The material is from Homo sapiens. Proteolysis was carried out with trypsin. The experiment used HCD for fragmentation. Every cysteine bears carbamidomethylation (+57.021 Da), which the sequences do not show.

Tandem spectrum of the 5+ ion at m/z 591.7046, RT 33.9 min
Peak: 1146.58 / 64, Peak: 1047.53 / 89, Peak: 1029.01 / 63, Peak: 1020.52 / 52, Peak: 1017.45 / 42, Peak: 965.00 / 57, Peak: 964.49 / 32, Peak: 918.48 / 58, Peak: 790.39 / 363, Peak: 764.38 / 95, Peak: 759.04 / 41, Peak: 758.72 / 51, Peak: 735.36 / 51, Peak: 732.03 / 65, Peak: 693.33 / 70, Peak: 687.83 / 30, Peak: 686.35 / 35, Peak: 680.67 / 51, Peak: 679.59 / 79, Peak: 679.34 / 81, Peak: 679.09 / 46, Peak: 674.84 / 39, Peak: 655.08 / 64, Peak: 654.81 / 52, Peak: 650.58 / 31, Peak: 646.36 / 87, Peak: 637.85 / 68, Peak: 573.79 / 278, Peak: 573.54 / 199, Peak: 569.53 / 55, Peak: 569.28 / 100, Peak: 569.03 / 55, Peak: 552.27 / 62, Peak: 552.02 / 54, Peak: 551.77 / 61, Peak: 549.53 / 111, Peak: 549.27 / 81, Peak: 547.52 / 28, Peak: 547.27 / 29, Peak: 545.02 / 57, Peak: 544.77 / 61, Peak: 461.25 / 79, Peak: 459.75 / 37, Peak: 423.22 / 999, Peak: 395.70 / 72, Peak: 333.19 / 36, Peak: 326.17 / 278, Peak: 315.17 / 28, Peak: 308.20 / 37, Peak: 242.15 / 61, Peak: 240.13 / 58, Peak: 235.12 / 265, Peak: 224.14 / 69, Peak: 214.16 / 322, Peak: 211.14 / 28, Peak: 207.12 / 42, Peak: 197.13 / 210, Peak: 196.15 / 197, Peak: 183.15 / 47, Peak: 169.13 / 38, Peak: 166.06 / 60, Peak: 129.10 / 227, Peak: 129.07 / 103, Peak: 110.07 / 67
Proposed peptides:
* [Gln->pyro-Glu]-QIPPLDPHENGNNGTIKVEKPTMQASR (confidence 0.90)
Molecular formula: C126H204N38O42S
Calculated mass: 2953.4716 Da
Precursor error: +5.1 ppm
Bonds covered: 7 of 26
Source protein: Ras-related protein Rab-31 (RAB31, Q13636)
Residues: 166-192
Species: Homo sapiens
Measured neutral mass: 2953.487 Da
Residues the ladder does not order: Q1-I16, K17-V18, T22-M23, A25-R27
Ions assigned: 110.07 imm(H), 197.13 a2, 308.20 int IPP, 315.17 y3-H2O, 326.17 int PLD, 333.19 y3, 395.70 y7²⁺, 423.22 int PPLD, 459.75 y8²⁺, 461.25 y4, 637.85 y11²⁺, 693.33 y6, 790.39 y7, 918.48 y8, 964.49 y18-NH3²⁺, 965.00 y18-NH3²⁺ iso1, 1029.01 y19-NH3²⁺, 1047.53 y9